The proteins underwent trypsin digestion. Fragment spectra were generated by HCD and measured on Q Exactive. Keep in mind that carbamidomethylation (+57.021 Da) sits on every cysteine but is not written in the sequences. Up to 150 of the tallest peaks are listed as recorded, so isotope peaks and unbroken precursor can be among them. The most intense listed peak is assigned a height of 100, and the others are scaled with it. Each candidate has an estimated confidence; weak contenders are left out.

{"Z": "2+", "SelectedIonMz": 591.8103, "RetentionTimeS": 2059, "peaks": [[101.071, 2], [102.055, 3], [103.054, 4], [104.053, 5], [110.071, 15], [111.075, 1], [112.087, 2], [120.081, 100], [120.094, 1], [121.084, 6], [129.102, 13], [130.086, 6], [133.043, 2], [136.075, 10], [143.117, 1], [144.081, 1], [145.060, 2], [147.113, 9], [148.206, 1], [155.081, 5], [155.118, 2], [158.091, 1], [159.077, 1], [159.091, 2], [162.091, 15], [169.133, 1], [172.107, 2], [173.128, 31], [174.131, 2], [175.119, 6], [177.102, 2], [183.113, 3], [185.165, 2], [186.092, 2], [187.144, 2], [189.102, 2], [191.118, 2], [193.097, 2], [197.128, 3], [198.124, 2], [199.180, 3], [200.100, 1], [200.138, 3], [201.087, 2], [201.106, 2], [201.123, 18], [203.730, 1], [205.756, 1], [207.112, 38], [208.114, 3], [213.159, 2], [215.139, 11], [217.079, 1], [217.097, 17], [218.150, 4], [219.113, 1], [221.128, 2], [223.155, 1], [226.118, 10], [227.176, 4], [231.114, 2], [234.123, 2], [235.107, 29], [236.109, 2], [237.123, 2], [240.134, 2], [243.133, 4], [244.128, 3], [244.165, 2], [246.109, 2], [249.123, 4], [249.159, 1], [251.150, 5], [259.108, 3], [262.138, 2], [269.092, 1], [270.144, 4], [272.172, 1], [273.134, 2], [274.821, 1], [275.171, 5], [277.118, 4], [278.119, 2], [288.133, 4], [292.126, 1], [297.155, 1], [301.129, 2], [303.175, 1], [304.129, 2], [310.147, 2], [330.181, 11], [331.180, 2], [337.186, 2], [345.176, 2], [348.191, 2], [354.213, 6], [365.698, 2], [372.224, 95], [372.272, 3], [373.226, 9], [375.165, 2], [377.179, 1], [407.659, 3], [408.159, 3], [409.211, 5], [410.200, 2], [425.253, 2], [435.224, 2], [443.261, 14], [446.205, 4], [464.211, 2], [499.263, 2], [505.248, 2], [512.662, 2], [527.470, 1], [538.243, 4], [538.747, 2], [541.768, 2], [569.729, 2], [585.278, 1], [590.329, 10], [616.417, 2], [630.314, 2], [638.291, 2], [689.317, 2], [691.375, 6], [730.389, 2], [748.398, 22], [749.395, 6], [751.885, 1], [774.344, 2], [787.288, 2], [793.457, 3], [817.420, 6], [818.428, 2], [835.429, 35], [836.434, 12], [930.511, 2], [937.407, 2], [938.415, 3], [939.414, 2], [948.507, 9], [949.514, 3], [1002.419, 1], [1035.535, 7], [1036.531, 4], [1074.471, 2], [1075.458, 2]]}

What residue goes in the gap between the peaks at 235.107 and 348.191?
That is a gap of 113.084, so it matches leucine or isoleucine (L/I) (residue mass 113.084).

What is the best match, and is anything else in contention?
FSLSGTFAPGAK
Confidence in the match: 0.99

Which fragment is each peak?
| m/z | ion |
|---|---|
| 120.081 | F immonium |
| 121.084 | F immonium+i |
| 129.102 | y1-H2O |
| 130.086 | y1-NH3 |
| 145.060 | internal-SG |
| 147.113 | y1 |
| 155.081 | internal-PG |
| 159.077 | internal-GT |
| 191.118 | internal-FA-CO |
| 200.138 | y2-H2O |
| 201.123 | y2-NH3 |
| 207.112 | a2 |
| 208.114 | a2+i |
| 217.097 | b2-H2O |
| 218.150 | y2 |
| 219.113 | internal-FA |
| 221.128 | internal-TF-CO |
| 226.118 | internal-APG |
| 231.114 | internal-TF-H2O |
| 235.107 | b2 |
| 236.109 | b2+i |
| 246.109 | internal-SGT |
| 249.123 | internal-TF |
| 275.171 | y3 |
| 297.155 | internal-APGA |
| 330.181 | b3-H2O |
| 337.186 | y7-H2O²⁺ |
| 345.176 | internal-SLSG |
| 348.191 | b3 |
| 354.213 | y4-H2O |
| 365.698 | y8-H2O²⁺ |
| 372.224 | y4 |
| 373.226 | y4+i |
| 377.179 | internal-GTFA |
| 409.211 | y9-H2O²⁺ |
| 435.224 | b4 |
| 443.261 | y5 |
| 691.375 | y7 |
| 730.389 | y8-H2O |
| 748.398 | y8 |
| 749.395 | y8+i |
| 817.420 | y9-H2O |
| 818.428 | y9-H2O+i |
| 835.429 | y9 |
| 836.434 | y9+i |
| 930.511 | y10-H2O |
| 948.507 | y10 |
| 949.514 | y10+i |

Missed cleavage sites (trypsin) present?
No, none.